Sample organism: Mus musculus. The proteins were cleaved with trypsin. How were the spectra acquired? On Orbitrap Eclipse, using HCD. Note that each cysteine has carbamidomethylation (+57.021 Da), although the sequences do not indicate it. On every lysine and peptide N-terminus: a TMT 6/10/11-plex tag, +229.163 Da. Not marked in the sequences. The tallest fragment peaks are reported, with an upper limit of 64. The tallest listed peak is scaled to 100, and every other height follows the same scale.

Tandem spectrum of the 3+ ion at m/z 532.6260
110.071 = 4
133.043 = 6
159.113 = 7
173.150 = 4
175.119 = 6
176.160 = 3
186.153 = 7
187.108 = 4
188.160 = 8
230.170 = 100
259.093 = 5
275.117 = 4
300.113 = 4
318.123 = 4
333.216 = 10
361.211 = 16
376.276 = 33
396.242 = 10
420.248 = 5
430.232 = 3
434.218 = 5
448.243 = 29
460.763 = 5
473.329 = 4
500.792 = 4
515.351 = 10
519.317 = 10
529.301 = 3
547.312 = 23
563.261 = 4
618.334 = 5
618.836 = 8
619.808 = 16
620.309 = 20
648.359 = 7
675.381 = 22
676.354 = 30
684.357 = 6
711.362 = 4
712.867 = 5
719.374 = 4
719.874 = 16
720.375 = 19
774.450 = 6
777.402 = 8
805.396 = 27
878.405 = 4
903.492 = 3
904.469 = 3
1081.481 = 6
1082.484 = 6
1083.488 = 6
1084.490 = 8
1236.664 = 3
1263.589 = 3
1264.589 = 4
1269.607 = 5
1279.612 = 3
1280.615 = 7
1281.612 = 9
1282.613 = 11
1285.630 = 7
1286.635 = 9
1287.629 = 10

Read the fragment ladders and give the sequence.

Precursor m/z 532.6260 at 3+ works out to 1594.856 Da neutral mass.

b-ion ladder, read starting at the N-terminus, from a single proton (1.007):
b1 361.211: +360.204 = M with the terminal +229.16
b2 448.243: +87.032 = S
b3 547.312: +99.069 = V
b4 676.354: +129.042 = E
b5 805.396: +129.042 = E
b6 904.469: +99.073 = V
What remains between the final b ion and the whole peptide (MH+, less water)? 673.38 = a gap of unknown composition

What the steps support is MSVEEV[673.38 Da]; they leave the rest open.

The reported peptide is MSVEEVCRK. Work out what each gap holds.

673.38 Da is C[Carbamidomethyl]RK[TMT6plex], whose residues add up to 673.390.
Its calculated mass is 1594.858 Da, and the precursor gives 1594.856.

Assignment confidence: 0.99
Assigned peaks: 133.043 is imm. C(cam), 230.170 is tag ion, 333.216 is a1, 361.211 is b1, 376.276 is y1, 396.242 is y4++, 420.248 is a2, 430.232 is b2-H2O, 448.243 is b2, 460.763 is y5++, 515.351 is y2-NH3, 519.317 is a3, 529.301 is b3-H2O, 547.312 is b3, 618.334 is y8++, 648.359 is a4, 675.381 is y3-NH3, 676.354 is b4, 774.450 is y4-NH3, 777.402 is a5, 805.396 is b5, 903.492 is y5-NH3, 904.469 is b6